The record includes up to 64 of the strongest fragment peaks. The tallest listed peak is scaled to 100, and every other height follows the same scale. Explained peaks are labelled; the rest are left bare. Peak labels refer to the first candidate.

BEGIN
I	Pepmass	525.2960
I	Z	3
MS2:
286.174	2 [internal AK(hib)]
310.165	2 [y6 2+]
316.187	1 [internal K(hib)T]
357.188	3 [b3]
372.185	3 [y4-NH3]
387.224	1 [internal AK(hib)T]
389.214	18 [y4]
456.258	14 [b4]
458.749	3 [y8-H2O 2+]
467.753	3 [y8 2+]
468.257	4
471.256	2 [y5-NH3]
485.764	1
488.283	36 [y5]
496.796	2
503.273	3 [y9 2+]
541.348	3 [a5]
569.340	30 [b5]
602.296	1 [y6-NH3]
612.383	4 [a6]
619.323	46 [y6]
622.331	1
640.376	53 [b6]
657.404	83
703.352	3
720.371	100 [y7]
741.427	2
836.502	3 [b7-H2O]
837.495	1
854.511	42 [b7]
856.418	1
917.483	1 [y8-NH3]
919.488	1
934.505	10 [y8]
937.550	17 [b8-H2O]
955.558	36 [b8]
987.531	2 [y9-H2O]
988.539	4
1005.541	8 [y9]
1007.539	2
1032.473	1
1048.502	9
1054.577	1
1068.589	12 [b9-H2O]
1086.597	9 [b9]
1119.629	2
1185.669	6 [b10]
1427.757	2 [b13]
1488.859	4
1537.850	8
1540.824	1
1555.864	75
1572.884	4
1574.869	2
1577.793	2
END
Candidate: RAEVLAK(hib)TMVGQGK (confidence 90%)
Modifications: hydroxyisobutyrylation on K7; Elemental formula: C67H120N20O21S; Precursor error: +0.3 ppm; Intensity explained: 69%; Residues whose order the peaks leave open: R1-E3, G11-G13

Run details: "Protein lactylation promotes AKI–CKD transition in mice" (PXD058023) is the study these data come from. Organism of origin: Mus musculus. The sample: material: kidney. Proteolysis: trypsin. The spectra were recorded on timsTOF Pro. Fragments with a clear isotope pattern were recalculated as singly charged ions.